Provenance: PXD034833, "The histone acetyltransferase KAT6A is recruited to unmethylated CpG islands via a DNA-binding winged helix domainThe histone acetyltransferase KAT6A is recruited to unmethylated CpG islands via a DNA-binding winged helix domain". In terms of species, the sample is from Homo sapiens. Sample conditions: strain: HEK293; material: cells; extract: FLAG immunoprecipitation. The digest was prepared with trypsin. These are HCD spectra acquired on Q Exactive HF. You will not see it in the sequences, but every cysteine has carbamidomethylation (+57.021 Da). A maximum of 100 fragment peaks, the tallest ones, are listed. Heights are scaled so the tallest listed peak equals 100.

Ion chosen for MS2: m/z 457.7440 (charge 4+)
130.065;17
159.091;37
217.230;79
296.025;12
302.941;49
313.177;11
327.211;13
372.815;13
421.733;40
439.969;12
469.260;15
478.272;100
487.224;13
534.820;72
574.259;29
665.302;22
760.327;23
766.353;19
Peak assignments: 159.091 is W immonium, 421.733 is y(7)++, 478.272 is y(8)++, 487.224 is b(4)+, 534.820 is y(9)++, 574.259 is b(5)+, 760.327 is b(6)+
Top candidate: DRSQSWILSVNPNRR
ID confidence: fairly high
Mods: none | Molecular formula: C77H126N28O24 | Mass error: -1.7 ppm | Intensity explained: 55% | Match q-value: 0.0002 | Organism: Homo sapiens | Observed mass: 1826.947 Da